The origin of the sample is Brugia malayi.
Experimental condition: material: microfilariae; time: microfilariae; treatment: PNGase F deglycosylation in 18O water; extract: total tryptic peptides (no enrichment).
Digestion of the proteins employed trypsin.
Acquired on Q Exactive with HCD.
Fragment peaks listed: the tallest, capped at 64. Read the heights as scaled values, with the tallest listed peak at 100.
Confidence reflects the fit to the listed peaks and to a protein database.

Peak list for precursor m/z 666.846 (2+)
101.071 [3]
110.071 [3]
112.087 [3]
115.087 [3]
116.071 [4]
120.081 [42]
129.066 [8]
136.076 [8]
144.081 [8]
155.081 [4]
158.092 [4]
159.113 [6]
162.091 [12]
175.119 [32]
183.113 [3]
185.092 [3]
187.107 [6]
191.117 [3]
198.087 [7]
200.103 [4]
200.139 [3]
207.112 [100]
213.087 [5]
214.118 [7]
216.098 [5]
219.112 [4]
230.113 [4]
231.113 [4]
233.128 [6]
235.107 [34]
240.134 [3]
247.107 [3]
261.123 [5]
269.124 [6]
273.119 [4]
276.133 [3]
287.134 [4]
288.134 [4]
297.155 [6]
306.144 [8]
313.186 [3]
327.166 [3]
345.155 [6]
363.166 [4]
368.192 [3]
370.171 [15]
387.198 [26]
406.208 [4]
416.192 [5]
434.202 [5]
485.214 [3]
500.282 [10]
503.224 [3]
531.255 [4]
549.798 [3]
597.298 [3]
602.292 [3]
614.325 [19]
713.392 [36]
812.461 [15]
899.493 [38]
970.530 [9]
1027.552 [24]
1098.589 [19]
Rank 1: SFAGASVVNLPDR [0.99]
Modifications: none | Elemental formula: C58H93N17O19 | Calculated mass: 1331.6834 Da | Matched intensity: 85% | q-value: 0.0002 | Measured neutral mass: 1331.677 Da | Order not shown by the fragments: S1-F2, P11-D12
Peak annotations: 101.07 (int(AG-CO)), 112.09 (R-NH3 immonium), 120.08 (F immonium), 129.07 (int(AG)), 158.09 (y1-NH3), 159.11 (int(SV-CO)), 175.12 (y1), 185.09 (int(PD-CO)), 187.11 (int(SV)), 191.12 (int(FA-CO)), 198.09 (int(GAS-H2O)), 200.10 (int(AGA)), 207.11 (a2), 213.09 (int(PD)), 214.12 (int(VN)), 216.10 (int(GAS)), 219.11 (int(FA)), 235.11 (b2), 273.12 (y2-NH3), 276.13 (int(FAG)), 287.13 (int(AGAS)), 288.13 (b3-H2O), 306.14 (b3), 313.19 (int(VVN)), 345.16 (b4-H2O), 363.17 (b4), 370.17 (y3-NH3), 387.20 (y3), 406.21 (a5), 416.19 (b5-H2O), 434.20 (b5), 500.28 (y4), 503.22 (b6-H2O), 549.80 (y11++), 597.30 (y5-NH3), 602.29 (b7-H2O), 614.33 (y5), 713.39 (y6), 812.46 (y7), 899.49 (y8), 970.53 (y9), 1027.55 (y10), 1098.59 (y11)